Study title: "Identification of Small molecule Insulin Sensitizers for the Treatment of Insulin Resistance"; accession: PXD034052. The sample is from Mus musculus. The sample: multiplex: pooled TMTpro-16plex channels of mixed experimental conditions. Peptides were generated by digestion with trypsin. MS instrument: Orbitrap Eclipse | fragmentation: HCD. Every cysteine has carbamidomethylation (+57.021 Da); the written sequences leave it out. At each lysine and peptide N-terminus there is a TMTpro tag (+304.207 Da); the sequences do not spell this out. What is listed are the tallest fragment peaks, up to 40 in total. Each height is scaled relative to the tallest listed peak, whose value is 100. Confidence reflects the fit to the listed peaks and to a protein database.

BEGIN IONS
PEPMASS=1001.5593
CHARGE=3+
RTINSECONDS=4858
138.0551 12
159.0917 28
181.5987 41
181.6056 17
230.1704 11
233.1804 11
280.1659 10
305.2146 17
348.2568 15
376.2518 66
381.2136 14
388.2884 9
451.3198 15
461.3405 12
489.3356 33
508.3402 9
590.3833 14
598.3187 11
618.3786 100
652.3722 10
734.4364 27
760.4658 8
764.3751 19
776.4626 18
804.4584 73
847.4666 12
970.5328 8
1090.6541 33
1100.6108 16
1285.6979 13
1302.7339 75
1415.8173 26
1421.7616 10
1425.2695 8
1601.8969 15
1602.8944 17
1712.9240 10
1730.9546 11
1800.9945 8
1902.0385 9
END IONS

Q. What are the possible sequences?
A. ALEWPSLTAQWLPDVTRPEGK (0.99)

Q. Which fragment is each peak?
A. 159.09 -> Imm-W; 305.21 -> intact tag; 348.26 -> a1; 376.25 -> b1; 451.32 -> y1; 461.34 -> a2; 489.34 -> b2; 508.34 -> y2; 590.38 -> a3; 598.32 -> internal-PSLTAQ; 618.38 -> b3; 734.44 -> y4; 776.46 -> a4; 804.46 -> b4; 970.53 -> b6-18; 1090.65 -> y7; 1285.70 -> y9-17; 1302.73 -> y9; 1415.82 -> y10; 1601.90 -> y11; 1602.89 -> y11 13C; 1712.92 -> y12-17; 1800.99 -> y13; 1902.04 -> y14

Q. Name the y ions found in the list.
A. y1, y2, y4, y7, y9, y10, y11, y13 and y14.

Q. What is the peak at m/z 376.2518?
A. You are looking at b1 at m/z 376.2518, which corresponds to the first residue (A), charge 1+.